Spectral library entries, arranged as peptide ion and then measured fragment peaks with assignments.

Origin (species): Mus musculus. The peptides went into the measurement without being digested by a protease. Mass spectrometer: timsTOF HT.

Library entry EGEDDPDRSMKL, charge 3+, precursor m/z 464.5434
256.134	5	?
258.492	5	?
264.135	5	?
284.089	8	?
298.101	16	b3-H2O+
303.650	5	?
316.109	5	b3+
317.689	6	y5++
324.083	8	?
328.642	5	?
334.679	4	?
341.189	4	?
342.715	5	?
343.145	5	?
347.183	5	?
349.114	13	?
353.428	9	?
357.687	9	?
358.179	28	?
362.554	5	?
367.182	9	?
367.192	14	?
385.175	5	?
400.726	5	?
401.219	5	?
405.714	8	?
407.204	9	?
412.591	7	?
414.719	7	?
414.725	5	y7-H2O++
415.210	9	y7-NH3++
415.712	9	y7-NH3++ 13C
416.195	5	?
416.709	6	?
417.121	15	?
423.728	100	y7++
435.214	5	?
439.250	6	?
447.187	5	?
456.223	5	int(PDRS)
476.821	6	?
478.200	6	?
479.279	7	?
481.242	27	y8++
481.757	5	?
482.218	8	?
482.709	5	?
486.233	6	?
495.717	6	?
503.274	11	int(RSMK)
509.262	4	?
510.146	11	?
529.753	5	y9-H2O++
537.724	5	?
538.234	5	?
538.759	63	y9++
538.777	4	?
543.756	6	?
546.731	12	?
548.733	4	?
559.266	15	?
562.246	4	?
587.263	26	int(PDRSM)
589.256	6	?
593.787	4	?
594.271	21	y10-H2O++
594.766	6	y10-NH3++
596.285	6	?
601.802	5	?
603.281	14	y10++
603.832	5	?
605.275	10	?
614.274	9	?
616.368	4	y5-H2O+
618.297	6	?
618.309	7	?
631.789	5	y11++
632.292	6	y11++ 13C
635.352	5	?
653.808	5	?
674.290	5	?
703.291	6	?
715.356	26	int(PDRSMK)
715.370	6	?
733.356	6	?
733.365	8	?
749.399	13	y6+
789.322	5	?
789.330	6	?
817.316	16	?
830.389	8	?
844.333	4	?
846.455	21	y7+
900.369	6	?
928.341	8	?
928.363	4	?
955.387	5	?
1004.365	5	?
1033.450	5	?
1077.508	5	?
Estimated probability: 0.99

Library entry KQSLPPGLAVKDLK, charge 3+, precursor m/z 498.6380
216.101	15	?
260.193	20	y2+
269.159	30	b5-NH3++
292.128	17	?
296.232	17	?
296.649	19	?
307.688	17	?
311.072	17	?
312.662	19	?
319.709	19	?
323.149	14	?
324.180	13	?
328.164	21	?
335.160	12	?
344.201	15	?
353.165	18	?
357.211	20	y3-H2O+
380.720	21	?
397.660	15	?
397.756	17	?
401.240	16	?
408.261	28	?
410.061	15	?
415.240	18	?
419.260	13	?
421.214	21	?
424.283	19	?
428.640	21	?
432.762	13	?
433.580	13	?
436.255	25	int(PPGLA)
438.269	15	int(PGLAV)
443.097	15	?
453.229	19	?
456.590	13	?
457.214	16	?
457.276	78	b4+
470.780	14	?
472.249	16	?
476.269	23	?
489.297	15	?
490.781	13	?
494.254	19	?
495.296	15	?
502.225	13	?
503.319	36	y4+
504.283	29	?
509.317	32	?
510.826	15	?
519.322	55	y10++
521.772	16	?
522.285	16	?
526.326	16	?
538.293	15	?
565.341	18	?
566.283	14	?
579.051	23	?
584.246	16	?
585.357	15	y5-NH3+
589.102	15	?
591.840	14	?
595.171	16	?
602.387	27	y5+
603.392	37	?
607.855	14	?
608.373	17	?
611.005	23	?
615.373	18	?
616.365	15	?
618.364	24	?
639.359	18	?
643.372	30	?
644.404	15	?
653.443	17	?
657.857	13	?
658.858	16	?
673.426	100	y6+
674.420	13	?
683.851	14	?
697.427	25	?
708.403	46	b7+
717.027	14	?
721.050	15	?
728.450	20	?
746.428	16	?
756.455	35	?
757.423	24	?
763.409	17	?
773.846	16	?
778.438	16	?
778.452	48	?
779.441	28	?
821.488	14	b8+
867.454	14	?
897.456	14	?
915.812	13	?
940.578	14	y9+
940.588	24	?
1037.638	15	y10+
1038.480	21	?
Estimated probability: 0.99

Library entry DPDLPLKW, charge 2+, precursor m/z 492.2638
162.062	10	?
181.914	12	?
190.373	12	?
216.537	10	?
262.806	17	?
269.924	10	?
272.170	28	y4++
280.162	15	?
290.840	27	?
299.085	12	?
308.165	18	?
308.909	33	?
310.102	31	b3-H2O+
314.554	31	?
314.992	13	?
322.229	23	?
325.111	25	?
327.348	42	?
328.113	100	b3+
333.199	15	y2+
334.043	16	?
334.190	18	?
339.090	21	?
339.237	39	int(PLK)
339.243	17	?
346.328	11	?
346.580	20	?
357.410	14	?
360.622	30	?
361.550	28	?
368.590	25	?
381.149	17	?
383.032	12	?
413.198	14	?
422.247	45	?
425.243	13	?
431.579	21	?
435.251	26	?
441.194	30	b4+
442.205	14	?
444.198	13	?
446.276	16	y3+
446.701	10	?
466.108	32	?
466.246	25	?
470.754	35	?
474.129	16	?
475.139	11	?
475.250	19	?
483.269	27	?
503.208	24	?
507.307	13	?
510.258	24	?
510.264	16	?
519.278	20	?
520.243	28	b5-H2O+
520.249	18	?
524.220	17	?
539.137	10	?
542.295	16	?
543.329	92	y4+
547.960	15	?
554.097	54	?
577.802	19	?
580.146	16	?
595.862	41	?
612.130	11	?
617.907	47	?
619.301	24	?
624.339	17	?
626.731	13	?
628.922	18	?
635.325	15	?
643.808	28	?
652.332	22	?
656.414	26	y5+
657.405	17	?
657.777	11	?
682.394	13	?
690.381	10	?
691.112	15	?
692.148	15	?
692.380	16	?
699.243	11	?
702.380	21	?
753.437	19	y6-H2O+
771.441	77	y6+
772.427	13	?
784.490	15	?
858.418	20	?
870.507	11	?
883.552	11	?
886.178	18	?
922.957	17	?
1033.330	10	?
1183.104	11	?
1184.456	12	?
1253.514	11	?
1432.544	11	?
1567.250	11	?
Estimated probability: 0.98